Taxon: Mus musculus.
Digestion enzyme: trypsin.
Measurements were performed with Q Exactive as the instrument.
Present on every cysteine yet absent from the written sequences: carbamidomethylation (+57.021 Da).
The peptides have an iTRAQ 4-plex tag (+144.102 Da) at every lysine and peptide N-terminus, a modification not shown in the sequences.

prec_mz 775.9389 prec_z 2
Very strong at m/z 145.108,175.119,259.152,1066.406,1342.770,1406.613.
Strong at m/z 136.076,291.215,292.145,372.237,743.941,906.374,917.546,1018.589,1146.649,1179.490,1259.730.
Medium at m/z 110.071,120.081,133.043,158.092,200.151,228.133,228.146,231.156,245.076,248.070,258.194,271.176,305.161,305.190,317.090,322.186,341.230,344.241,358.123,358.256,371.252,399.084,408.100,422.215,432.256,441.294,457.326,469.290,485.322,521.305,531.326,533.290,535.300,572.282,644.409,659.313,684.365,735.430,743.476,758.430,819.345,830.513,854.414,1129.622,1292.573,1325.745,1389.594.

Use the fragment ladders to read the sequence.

The precursor at m/z 775.9389 with charge 2+ has a neutral mass of 1549.863 Da.

y series (read from the C-terminus; start 19.018, water plus a proton):
y1 175.119: +156.101 = R
y? 432.256: +257.137 = a gap, perhaps R + T
y? 531.326: +99.070 = V
y? 644.409: +113.083 = L/I
y? 743.476: +99.067 = V
y? 830.513: +87.037 = S
y? 917.546: +87.033 = S
y? 1018.589: +101.043 = T
y? 1146.649: +128.060 = Q
y? 1259.730: +113.081 = L/I
The last y ion falls 291.14 short of MH+, which corresponds to M(+15.99) with the terminal +144.10

b series, N-terminal end first, starting from the mass of a proton (1.007):
b1 292.145: +291.138 = M(+15.99) with the terminal +144.10
b3 533.290: +241.145 = a gap, perhaps L/I + Q

Together the steps give M[Oxidation]LQTSSVLV{257.137}R, with each open stretch written as its mass. Leu and Ile weigh the same, so both are written L.

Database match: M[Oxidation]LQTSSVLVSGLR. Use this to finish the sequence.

Gap 257.137 -> SGL (257.138)
Peptide mass: 1549.862 Da (calculated).

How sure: very strong
Ion assignments: whole tag (145.108), y(1)-17 (158.092), y(1) (175.119), y(2)-17 (271.176), b(1) (292.145), b(2)-64 (341.230), y(4) (432.256), b(3)-64 (469.290), y(5) (531.326), b(3) (533.290), y(6) (644.409), y(7) (743.476), p-64^2 (743.941), y(8) (830.513), y(9) (917.546), y(10) (1018.589), y(11)-17 (1129.622), y(11) (1146.649), y(12) (1259.730)